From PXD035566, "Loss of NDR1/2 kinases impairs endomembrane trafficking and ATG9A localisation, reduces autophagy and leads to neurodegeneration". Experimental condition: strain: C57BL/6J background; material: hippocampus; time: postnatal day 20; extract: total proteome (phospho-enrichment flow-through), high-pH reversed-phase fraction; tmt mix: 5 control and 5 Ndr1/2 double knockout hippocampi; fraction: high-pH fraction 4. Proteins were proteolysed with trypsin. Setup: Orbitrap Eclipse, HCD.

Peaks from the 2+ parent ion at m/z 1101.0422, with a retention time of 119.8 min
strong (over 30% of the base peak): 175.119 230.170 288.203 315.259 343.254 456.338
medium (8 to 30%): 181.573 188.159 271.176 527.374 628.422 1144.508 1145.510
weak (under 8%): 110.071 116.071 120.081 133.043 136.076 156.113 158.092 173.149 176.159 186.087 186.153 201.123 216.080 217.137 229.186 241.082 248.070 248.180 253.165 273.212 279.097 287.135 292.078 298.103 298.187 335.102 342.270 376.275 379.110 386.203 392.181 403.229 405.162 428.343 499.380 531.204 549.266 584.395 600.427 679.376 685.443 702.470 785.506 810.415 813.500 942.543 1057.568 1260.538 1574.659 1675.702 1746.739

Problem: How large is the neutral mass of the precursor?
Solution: 2200.070 Da, from (m/z − 1.00728) × 2.

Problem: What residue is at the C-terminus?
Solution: R (arginine).

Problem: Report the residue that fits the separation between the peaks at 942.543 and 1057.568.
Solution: A gap of 115.025 fits aspartate (D), residue mass 115.027.

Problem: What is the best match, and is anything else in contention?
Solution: (+229.16)-LLATGQEDSSC(+57.02)MLYDIR (0.99)

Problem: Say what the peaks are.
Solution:
- immonium C(cam), 133.043
- immonium Y, 136.076
- y1-NH3, 158.092
- y1, 175.119
- GQ internal, 186.087
- cleaved tag, 230.170
- SC(+57.02) internal, 248.070
- y2-NH3, 271.176
- YD internal, 279.097
- TGQ internal, 287.135
- y2, 288.203
- C(+57.02)M internal, 292.078
- a1, 315.259
- SSC(+57.02) internal, 335.102
- b1, 343.254
- SC(+57.02)M internal, 379.110
- y3-NH3, 386.203
- LYD internal, 392.181
- y3, 403.229
- C(+57.02)ML internal, 405.162
- a2, 428.343
- b2, 456.338
- a3, 499.380
- b3, 527.374
- y4-NH3, 549.266
- a4, 600.427
- b4, 628.422
- y5, 679.376
- b5, 685.443
- a6, 785.506
- y6, 810.415
- b6, 813.500
- b7, 942.543
- b8, 1057.568
- y9, 1144.508
- y9 13C, 1145.510

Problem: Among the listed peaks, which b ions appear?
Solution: b1, b2, b3, b4, b5, b6, b7 and b8.

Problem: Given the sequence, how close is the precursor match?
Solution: From the calculated m/z, 1101.0426, an error of -0.4 ppm follows.